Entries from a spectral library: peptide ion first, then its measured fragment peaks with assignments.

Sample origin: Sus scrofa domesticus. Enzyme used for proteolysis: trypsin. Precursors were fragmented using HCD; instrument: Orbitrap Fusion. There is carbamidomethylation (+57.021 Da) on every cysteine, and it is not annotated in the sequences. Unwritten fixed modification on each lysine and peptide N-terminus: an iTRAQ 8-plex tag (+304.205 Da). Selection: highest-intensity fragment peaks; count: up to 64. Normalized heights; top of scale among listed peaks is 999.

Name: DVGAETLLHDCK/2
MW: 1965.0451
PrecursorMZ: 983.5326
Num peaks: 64
110.071 128 imm. H
139.086 133
141.093 200
143.102 260
145.109 140
147.110 190
149.116 98
157.097 115
158.081 119
159.104 175
160.088 67
161.110 95
173.454 83
173.472 136
175.119 214
183.077 63
201.182 293
203.184 308
205.191 135
219.191 167
221.194 155
223.201 151
305.209 212
322.188 888
404.279 72
418.294 188
420.234 999 b1+
437.215 79
451.314 210 y1+
519.316 70 b2+
539.312 75
547.336 128
567.302 405
576.329 79 b3+
611.350 110 y2+
647.368 99 b4+
652.394 124
662.363 328
680.389 350
710.403 63
726.379 105 y3+
776.414 85 b5+
777.431 64
808.483 210
809.453 130
826.465 114
827.434 95
834.455 66
839.684 71
863.442 175 y4+
877.450 119 b6+
900.470 94
918.445 181
919.440 409
923.510 357
939.555 62
940.536 639
965.525 118
966.510 384
972.526 74 b7-H2O+
975.015 67 p-NH3++
990.534 128 b7+
1103.619 120 b8+
1661.848 111
P(correct): 99%